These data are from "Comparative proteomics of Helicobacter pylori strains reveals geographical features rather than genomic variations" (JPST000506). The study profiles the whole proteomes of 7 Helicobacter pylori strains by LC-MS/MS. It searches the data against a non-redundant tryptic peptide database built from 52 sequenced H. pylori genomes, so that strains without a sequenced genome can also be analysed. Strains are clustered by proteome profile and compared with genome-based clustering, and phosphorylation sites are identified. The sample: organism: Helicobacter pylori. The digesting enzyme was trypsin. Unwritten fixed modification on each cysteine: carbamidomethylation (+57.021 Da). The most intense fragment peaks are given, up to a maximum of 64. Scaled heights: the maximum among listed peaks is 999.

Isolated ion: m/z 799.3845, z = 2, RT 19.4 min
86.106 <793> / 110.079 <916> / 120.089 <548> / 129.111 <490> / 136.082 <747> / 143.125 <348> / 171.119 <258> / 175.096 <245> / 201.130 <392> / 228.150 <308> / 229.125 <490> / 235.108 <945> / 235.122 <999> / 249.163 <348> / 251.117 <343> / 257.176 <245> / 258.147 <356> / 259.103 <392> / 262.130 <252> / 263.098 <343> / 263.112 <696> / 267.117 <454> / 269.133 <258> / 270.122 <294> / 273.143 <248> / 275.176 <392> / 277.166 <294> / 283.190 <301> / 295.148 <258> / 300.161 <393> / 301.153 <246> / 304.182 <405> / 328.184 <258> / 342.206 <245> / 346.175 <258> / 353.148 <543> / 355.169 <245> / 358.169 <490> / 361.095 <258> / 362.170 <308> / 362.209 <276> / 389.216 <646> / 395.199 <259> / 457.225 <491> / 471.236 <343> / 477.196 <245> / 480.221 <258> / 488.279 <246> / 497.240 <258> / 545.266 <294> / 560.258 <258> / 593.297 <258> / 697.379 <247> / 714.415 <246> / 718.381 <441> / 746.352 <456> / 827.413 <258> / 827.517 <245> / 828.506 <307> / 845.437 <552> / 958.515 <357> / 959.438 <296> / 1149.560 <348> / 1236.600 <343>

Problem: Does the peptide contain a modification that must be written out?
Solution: Modifications to report: none.

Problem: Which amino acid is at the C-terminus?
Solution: K, that is, lysine.

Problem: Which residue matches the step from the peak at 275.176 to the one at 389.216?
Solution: The distance between the peaks is 114.040, which fits the residue mass of asparagine (N), 114.043.

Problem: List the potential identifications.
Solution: DFVDYIVEEVNQK
Confidence: confident
Alternatives: none

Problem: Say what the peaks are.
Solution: a_2 at 235.108; y_3 at 389.216; y_7 at 845.437; internal VEEV at 457.225; y_2 at 275.176; y_8 at 958.515; y_2-NH3 at 258.147; b_2 at 263.098; y_10 at 1236.600; b_3 at 362.170; y_7-H2O at 827.413; y_4 at 488.279; b_4 at 477.196

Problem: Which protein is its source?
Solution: Uncharacterized metallophosphoesterase HP_1044 (HP_1044, O25685, Helicobacter pylori), residues 162 to 174.

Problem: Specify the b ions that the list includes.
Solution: b2, b3 and b4.

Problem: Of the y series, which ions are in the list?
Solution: y2, y3, y4, y7, y8 and y10.